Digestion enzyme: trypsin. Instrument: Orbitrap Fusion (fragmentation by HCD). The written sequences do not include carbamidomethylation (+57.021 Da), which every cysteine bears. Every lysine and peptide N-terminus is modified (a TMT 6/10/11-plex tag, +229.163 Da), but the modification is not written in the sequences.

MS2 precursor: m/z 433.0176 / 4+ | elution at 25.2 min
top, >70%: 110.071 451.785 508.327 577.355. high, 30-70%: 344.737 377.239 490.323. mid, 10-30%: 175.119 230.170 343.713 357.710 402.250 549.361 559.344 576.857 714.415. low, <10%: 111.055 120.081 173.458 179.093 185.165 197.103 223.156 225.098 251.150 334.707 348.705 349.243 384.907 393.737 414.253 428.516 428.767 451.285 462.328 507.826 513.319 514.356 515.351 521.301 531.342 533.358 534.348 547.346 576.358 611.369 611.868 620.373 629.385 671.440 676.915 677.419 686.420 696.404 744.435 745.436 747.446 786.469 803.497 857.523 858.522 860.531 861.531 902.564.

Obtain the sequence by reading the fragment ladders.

The precursor is at m/z 433.0176, its charge is 4+, and its neutral mass is 1728.041 Da.

y series | from C-terminus | start H2O + H+ (19.018):
y1 175.119: +156.101 = R
y 803.497: +628.378 = a gap that this step does not resolve
y 902.564: +99.067 = V
From the end of the y ladder to the whole peptide (MH+): 826.48 = a gap that this step does not resolve

b series (read from the N-terminus; start 1.007, a proton):
b1 377.239: +376.232 = F with the terminal +229.16
b2 490.323: +113.084 = L/I
b3 577.355: +87.032 = S
b4 714.415: +137.060 = H

Joining the ladders at b 714.415 and y 902.564: 113.08 = L/I

Result: FLSHLV<gap 628.378>R, incomplete where a mass is shown. Read L as L or I.

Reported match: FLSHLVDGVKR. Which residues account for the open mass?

628.378: DGVK[+229.1629], 628.375 by calculation
The whole peptide comes to 1728.045 Da, against 1728.041 measured.

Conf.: 99%
Explained peaks: imm. H = 110.071, imm. F = 120.081, y1 = 175.119, internal-SH-CO = 197.103, internal-HL-CO = 223.156, internal-SH = 225.098, cleaved tag = 230.170, internal-HL = 251.150, y4^2+ = 344.737, b4-H2O^2+ = 348.705, a1 = 349.243, b4^2+ = 357.710, b1 = 377.239, y8^3+ = 384.907, y5-NH3^2+ = 393.737, y5^2+ = 402.250, b5^2+ = 414.253, precursor-H2O^4+ = 428.516, precursor-NH3^4+ = 428.767, y6^2+ = 451.785, a2 = 462.328, b2 = 490.323, y7^2+ = 508.327, internal-GVK = 514.356, y2-NH3 = 515.351, b7^2+ = 521.301, a3 = 549.361, b3-H2O = 559.344, y8^2+ = 576.857, b3 = 577.355, y9-H2O^2+ = 611.369, y9-H2O^2+ isotope = 611.868, y9^2+ = 620.373, internal-DGVK = 629.385, y4-NH3 = 671.440, y10^2+ = 676.915, y10^2+ isotope = 677.419, a4 = 686.420, b4-H2O = 696.404, b4 = 714.415, y5-NH3 = 786.469, y5 = 803.497, y6 = 902.564